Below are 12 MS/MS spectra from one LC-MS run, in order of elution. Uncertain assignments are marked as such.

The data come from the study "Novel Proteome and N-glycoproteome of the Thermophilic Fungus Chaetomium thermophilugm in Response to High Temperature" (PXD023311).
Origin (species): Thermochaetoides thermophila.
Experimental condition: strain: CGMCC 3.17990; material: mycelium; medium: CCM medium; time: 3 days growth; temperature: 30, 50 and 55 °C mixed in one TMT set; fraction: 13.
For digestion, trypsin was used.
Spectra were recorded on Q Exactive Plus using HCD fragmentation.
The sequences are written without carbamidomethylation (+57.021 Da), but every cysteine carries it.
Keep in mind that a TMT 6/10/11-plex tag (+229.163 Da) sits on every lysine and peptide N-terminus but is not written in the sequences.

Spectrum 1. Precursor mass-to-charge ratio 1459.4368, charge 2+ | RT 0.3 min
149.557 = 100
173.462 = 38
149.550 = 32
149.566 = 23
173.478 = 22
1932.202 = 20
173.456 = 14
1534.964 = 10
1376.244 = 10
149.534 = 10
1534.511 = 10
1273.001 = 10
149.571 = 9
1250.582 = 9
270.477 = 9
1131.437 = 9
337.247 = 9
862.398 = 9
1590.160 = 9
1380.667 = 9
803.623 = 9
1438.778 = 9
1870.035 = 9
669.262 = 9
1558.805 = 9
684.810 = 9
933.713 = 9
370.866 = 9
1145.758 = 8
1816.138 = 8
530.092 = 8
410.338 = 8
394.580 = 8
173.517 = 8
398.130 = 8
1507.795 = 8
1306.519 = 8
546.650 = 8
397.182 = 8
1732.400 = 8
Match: no confident match
Neutral mass: 2916.859 Da

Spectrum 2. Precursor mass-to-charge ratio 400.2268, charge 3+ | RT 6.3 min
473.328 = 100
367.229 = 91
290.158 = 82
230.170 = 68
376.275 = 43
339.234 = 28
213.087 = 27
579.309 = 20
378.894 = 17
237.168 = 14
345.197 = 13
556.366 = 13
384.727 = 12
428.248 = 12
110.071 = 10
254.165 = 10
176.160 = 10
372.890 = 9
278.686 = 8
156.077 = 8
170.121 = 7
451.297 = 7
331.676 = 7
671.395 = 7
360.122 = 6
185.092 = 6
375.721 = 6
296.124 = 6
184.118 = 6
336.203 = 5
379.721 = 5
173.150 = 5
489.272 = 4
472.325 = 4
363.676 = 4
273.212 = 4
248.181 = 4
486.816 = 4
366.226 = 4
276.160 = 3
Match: unassigned
Neutral mass: 1197.659 Da

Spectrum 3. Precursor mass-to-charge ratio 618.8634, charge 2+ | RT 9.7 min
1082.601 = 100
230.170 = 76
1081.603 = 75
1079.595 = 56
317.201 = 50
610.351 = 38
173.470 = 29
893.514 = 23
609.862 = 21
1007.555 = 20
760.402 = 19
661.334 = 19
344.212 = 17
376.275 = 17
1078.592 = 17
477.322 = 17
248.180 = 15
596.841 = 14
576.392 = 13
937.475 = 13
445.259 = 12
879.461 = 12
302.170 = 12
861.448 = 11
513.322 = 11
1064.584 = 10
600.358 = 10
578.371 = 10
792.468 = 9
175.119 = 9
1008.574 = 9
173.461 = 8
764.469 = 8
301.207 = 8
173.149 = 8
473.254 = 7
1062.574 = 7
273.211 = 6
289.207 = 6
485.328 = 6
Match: NTSEVTK
How sure: medium
Neutral mass: 1235.712 Da
Peak identities:
1082.601 = 100 (unknown)
230.170 = 76 (cleaved tag)
1081.603 = 75 (unknown)
1079.595 = 56 (unknown)
317.201 = 50 (unknown)
610.351 = 38 (p-17(2+))
173.470 = 29 (unknown)
893.514 = 23 (y6)
609.862 = 21 (p-18(2+))
1007.555 = 20 (unknown)
760.402 = 19 (b5)
661.334 = 19 (b4)
344.212 = 17 (b1)
376.275 = 17 (y1)
1078.592 = 17 (unknown)
477.322 = 17 (y2)
248.180 = 15 (unknown)
596.841 = 14 (unknown)
576.392 = 13 (y3)
937.475 = 13 (unknown)
445.259 = 12 (b2)
879.461 = 12 (unknown)
302.170 = 12 (unknown)
861.448 = 11 (b6)
513.322 = 11 (unknown)
1064.584 = 10 (unknown)
600.358 = 10 (unknown)
578.371 = 10 (unknown)
792.468 = 9 (y5)
175.119 = 9 (unknown)
1008.574 = 9 (unknown)
173.461 = 8 (unknown)
764.469 = 8 (unknown)
301.207 = 8 (unknown)
173.149 = 8 (unknown)
473.254 = 7 (unknown)
1062.574 = 7 (unknown)
273.211 = 6 (unknown)
289.207 = 6 (unknown)
485.328 = 6 (unknown)

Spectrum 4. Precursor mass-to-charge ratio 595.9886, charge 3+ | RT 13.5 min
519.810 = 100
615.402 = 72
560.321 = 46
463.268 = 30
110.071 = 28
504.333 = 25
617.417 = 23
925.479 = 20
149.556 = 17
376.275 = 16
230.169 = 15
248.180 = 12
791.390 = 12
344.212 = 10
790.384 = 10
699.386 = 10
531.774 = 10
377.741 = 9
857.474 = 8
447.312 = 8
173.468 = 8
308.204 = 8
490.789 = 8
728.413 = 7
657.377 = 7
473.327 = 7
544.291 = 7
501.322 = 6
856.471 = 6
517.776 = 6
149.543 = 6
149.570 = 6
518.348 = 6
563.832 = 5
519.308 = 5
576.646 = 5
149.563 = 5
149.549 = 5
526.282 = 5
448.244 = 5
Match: not identified
Neutral mass: 1784.944 Da
A peptide near this m/z would explain some peaks: NEAIAQHGMGLGEAR, 3+, precursor 594.97. Ions: 544.291 (b3); 657.377 (b4); 728.413 (b5); 790.384 (y8); 856.471 (b6)

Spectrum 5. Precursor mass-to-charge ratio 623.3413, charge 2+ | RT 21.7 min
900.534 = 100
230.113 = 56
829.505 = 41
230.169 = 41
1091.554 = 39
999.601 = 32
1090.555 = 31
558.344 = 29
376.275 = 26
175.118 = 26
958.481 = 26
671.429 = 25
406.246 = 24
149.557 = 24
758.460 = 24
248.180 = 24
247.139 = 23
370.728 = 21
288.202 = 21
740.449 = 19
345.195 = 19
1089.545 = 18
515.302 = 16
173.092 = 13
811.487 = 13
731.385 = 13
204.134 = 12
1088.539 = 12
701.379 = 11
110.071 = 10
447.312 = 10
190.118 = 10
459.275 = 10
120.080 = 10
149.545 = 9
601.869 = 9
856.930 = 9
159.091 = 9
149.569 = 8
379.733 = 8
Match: GVEWQELR
How sure: medium
Neutral mass: 1244.668 Da
Peak identities:
900.534 = 100 (unknown)
230.113 = 56 (unknown)
829.505 = 41 (unknown)
230.169 = 41 (cleaved tag)
1091.554 = 39 (unknown)
999.601 = 32 (unknown)
1090.555 = 31 (unknown)
558.344 = 29 (unknown)
376.275 = 26 (unknown)
175.118 = 26 (y1)
958.481 = 26 (b6)
671.429 = 25 (unknown)
406.246 = 24 (unknown)
149.557 = 24 (unknown)
758.460 = 24 (unknown)
248.180 = 24 (unknown)
247.139 = 23 (unknown)
370.728 = 21 (unknown)
288.202 = 21 (y2)
740.449 = 19 (unknown)
345.195 = 19 (unknown)
1089.545 = 18 (unknown)
515.302 = 16 (b3)
173.092 = 13 (unknown)
811.487 = 13 (unknown)
731.385 = 13 (y5)
204.134 = 12 (unknown)
1088.539 = 12 (unknown)
701.379 = 11 (b4)
110.071 = 10 (unknown)
447.312 = 10 (unknown)
190.118 = 10 (unknown)
459.275 = 10 (unknown)
120.080 = 10 (unknown)
149.545 = 9 (unknown)
601.869 = 9 (unknown)
856.930 = 9 (unknown)
159.091 = 9 (imm. W)
149.569 = 8 (unknown)
379.733 = 8 (unknown)

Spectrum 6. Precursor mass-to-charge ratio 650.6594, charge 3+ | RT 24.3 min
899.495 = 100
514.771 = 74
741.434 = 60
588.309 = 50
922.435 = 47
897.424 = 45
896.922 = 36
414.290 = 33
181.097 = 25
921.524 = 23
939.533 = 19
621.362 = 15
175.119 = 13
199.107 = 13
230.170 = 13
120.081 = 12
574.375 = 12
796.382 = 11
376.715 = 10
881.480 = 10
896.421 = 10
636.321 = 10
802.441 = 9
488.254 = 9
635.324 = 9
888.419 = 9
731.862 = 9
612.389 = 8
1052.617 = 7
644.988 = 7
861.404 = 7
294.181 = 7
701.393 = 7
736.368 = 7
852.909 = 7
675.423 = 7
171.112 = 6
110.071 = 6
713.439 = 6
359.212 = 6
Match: CQAFGEEAESRPIAR
How sure: very low
Neutral mass: 1948.956 Da
Peak identities:
899.495 = 100 (y8)
514.771 = 74 (y9(2+))
741.434 = 60 (unknown)
588.309 = 50 (unknown)
922.435 = 47 (b6)
897.424 = 45 (unknown)
896.922 = 36 (unknown)
414.290 = 33 (unknown)
181.097 = 25 (unknown)
921.524 = 23 (unknown)
939.533 = 19 (unknown)
621.362 = 15 (unknown)
175.119 = 13 (y1)
199.107 = 13 (unknown)
230.170 = 13 (cleaved tag)
120.081 = 12 (imm. F)
574.375 = 12 (unknown)
796.382 = 11 (b12(2+))
376.715 = 10 (unknown)
881.480 = 10 (y8-18)
896.421 = 10 (unknown)
636.321 = 10 (unknown)
802.441 = 9 (unknown)
488.254 = 9 (unknown)
635.324 = 9 (unknown)
888.419 = 9 (b14(2+))
731.862 = 9 (unknown)
612.389 = 8 (y5)
1052.617 = 7 (unknown)
644.988 = 7 (p-17(3+))
861.404 = 7 (unknown)
294.181 = 7 (unknown)
701.393 = 7 (unknown)
736.368 = 7 (b4)
852.909 = 7 (b13(2+))
675.423 = 7 (unknown)
171.112 = 6 (unknown)
110.071 = 6 (unknown)
713.439 = 6 (unknown)
359.212 = 6 (unknown)
Probably co-isolated: AIPTEPTIPTIPSAASR, 3+, precursor 651.04. Ions: 414.290 (b2); 588.309 (y6); 701.393 (y7); 741.434 (b5); 802.441 (y8); 939.533 (b7); 1052.617 (b8)

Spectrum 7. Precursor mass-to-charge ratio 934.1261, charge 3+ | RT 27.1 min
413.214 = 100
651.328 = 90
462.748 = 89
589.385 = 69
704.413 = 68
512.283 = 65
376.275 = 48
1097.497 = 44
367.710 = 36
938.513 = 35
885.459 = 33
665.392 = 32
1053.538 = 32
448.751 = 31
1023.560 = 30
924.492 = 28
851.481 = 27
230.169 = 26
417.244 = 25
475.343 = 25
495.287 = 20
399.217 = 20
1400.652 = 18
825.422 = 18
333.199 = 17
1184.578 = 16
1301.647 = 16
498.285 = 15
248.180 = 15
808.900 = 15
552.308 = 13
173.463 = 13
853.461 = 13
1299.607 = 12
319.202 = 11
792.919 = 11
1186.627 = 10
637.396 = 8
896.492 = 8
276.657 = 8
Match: unidentified
Neutral mass: 2799.356 Da

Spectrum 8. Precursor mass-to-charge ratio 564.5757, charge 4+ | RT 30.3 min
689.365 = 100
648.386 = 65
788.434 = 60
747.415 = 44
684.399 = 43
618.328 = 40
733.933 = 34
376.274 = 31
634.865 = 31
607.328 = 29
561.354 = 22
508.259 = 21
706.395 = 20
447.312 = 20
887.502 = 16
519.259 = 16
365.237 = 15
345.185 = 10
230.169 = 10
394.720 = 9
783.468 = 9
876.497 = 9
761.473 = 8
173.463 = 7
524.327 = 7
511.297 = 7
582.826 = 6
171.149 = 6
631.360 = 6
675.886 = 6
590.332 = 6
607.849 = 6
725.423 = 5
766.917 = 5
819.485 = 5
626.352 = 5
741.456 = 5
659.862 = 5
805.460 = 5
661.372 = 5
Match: not identified
Neutral mass: 2254.274 Da

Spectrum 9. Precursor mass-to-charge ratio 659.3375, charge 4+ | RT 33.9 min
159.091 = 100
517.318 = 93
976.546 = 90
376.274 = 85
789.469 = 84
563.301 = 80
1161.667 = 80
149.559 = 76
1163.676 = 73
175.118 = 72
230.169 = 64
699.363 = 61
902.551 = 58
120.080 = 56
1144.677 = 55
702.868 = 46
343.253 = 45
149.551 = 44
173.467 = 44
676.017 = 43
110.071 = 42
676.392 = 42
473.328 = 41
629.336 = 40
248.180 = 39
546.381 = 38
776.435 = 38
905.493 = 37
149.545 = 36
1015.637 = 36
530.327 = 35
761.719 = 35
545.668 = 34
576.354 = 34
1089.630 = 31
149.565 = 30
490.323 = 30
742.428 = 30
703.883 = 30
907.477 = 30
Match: RDPALMCIAFHWMEAAEK
How sure: medium
Neutral mass: 2633.321 Da
Peak identities:
159.091 = 100 (imm. W)
517.318 = 93 (unknown)
976.546 = 90 (unknown)
376.274 = 85 (y1)
789.469 = 84 (unknown)
563.301 = 80 (unknown)
1161.667 = 80 (unknown)
149.559 = 76 (unknown)
1163.676 = 73 (unknown)
175.118 = 72 (unknown)
230.169 = 64 (cleaved tag)
699.363 = 61 (unknown)
902.551 = 58 (unknown)
120.080 = 56 (imm. F)
1144.677 = 55 (unknown)
702.868 = 46 (b10(2+))
343.253 = 45 (unknown)
149.551 = 44 (unknown)
173.467 = 44 (unknown)
676.017 = 43 (unknown)
110.071 = 42 (imm. H)
676.392 = 42 (unknown)
473.328 = 41 (unknown)
629.336 = 40 (b9(2+))
248.180 = 39 (unknown)
546.381 = 38 (unknown)
776.435 = 38 (y5)
905.493 = 37 (unknown)
149.545 = 36 (unknown)
1015.637 = 36 (unknown)
530.327 = 35 (unknown)
761.719 = 35 (unknown)
545.668 = 34 (unknown)
576.354 = 34 (y3)
1089.630 = 31 (unknown)
149.565 = 30 (unknown)
490.323 = 30 (unknown)
742.428 = 30 (unknown)
703.883 = 30 (unknown)
907.477 = 30 (y6)
Probably co-isolated: LFIGELLER, 2+, precursor 659.90. Ions: 175.118 (y1); 490.323 (b2); 530.327 (y4); 789.469 (b5); 902.551 (b6); 976.546 (y8); 1015.637 (b7); 1144.677 (b8)

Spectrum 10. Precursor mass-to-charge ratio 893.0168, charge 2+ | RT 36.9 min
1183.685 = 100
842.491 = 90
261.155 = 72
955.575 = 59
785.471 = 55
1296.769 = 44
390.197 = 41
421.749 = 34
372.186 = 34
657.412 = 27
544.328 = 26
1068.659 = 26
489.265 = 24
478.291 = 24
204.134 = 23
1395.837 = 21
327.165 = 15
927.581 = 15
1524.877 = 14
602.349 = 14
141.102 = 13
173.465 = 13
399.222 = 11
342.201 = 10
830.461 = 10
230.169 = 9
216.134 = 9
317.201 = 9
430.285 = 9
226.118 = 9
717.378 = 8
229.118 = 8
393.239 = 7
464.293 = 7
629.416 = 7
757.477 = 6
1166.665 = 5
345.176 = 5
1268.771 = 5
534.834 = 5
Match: none found
Neutral mass: 1784.019 Da

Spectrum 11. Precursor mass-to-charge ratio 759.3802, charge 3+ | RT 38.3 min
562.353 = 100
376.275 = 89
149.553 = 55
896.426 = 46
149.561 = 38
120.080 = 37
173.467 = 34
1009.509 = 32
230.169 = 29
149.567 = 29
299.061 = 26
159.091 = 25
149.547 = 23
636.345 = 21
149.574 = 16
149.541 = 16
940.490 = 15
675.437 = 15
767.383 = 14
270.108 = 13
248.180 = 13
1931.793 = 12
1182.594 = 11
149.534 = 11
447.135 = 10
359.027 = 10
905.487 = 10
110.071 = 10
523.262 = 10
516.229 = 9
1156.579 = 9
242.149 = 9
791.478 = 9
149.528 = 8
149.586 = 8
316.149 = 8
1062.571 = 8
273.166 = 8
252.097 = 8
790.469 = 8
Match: none found
Neutral mass: 2275.119 Da

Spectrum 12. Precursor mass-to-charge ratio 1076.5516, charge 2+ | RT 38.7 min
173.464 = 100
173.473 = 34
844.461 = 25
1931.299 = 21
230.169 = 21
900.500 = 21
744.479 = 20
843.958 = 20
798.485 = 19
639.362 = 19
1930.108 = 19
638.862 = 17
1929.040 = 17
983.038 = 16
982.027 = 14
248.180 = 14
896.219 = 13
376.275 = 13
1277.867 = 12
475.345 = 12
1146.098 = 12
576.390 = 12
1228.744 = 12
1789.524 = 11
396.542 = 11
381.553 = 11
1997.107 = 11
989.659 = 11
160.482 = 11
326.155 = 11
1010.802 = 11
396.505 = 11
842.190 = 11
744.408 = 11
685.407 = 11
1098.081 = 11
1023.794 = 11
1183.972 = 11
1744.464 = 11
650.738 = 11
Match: no confident match
Neutral mass: 2151.089 Da